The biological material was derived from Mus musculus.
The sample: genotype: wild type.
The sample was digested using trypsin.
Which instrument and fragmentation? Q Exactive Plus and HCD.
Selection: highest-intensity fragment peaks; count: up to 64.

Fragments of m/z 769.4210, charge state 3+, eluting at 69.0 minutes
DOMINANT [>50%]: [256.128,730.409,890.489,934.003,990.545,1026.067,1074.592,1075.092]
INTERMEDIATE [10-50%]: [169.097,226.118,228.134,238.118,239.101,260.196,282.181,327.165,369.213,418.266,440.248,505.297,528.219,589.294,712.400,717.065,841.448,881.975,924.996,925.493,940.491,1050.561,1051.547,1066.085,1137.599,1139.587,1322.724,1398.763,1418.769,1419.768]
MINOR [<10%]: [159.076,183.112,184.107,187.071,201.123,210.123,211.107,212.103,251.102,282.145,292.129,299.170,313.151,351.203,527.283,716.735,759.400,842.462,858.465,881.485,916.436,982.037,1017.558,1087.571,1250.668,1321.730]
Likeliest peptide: (cam)-TPALSPQRPLTTQQPQSGTLK, probability 90%
Modifications: carbamidomethylation on the N-terminus
Formula: C99H168N30O33
Calculated mass: 2305.2390 Da
Error: +0.9 ppm
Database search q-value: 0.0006
Observed mass: 2305.241 Da
Annotated peaks: 260.196 (y2), 418.266 (y4), 505.297 (y5), 730.409 (y7), 858.465 (y8), 1087.571 (y10), 1398.763 (y13), 890.489 (y16++), 934.003 (y17++), 990.545 (y18++), 1026.067 (y19++), 1074.592 (y20++), 159.076 (b1), 256.128 (b2), 327.165 (b3), 440.248 (b4), 527.283 (b5), 201.123 (y4-NH3++), 712.400 (y7-H2O), 841.448 (y8-NH3), 881.485 (y16-H2O++), 881.975 (y16-NH3++), 924.996 (y17-H2O++), 925.493 (y17-NH3++), 982.037 (y18-NH3++), 1017.558 (y19-NH3++), 1066.085 (y20-NH3++), 238.118 (b2-H2O), 228.134 (a2), 299.170 (a3), 169.097 (int PA), 226.118 (int PQ), 282.181 (int PAL), 313.151 (int SPQ), 369.213 (int PALS), 1075.092 (y20++ 13C)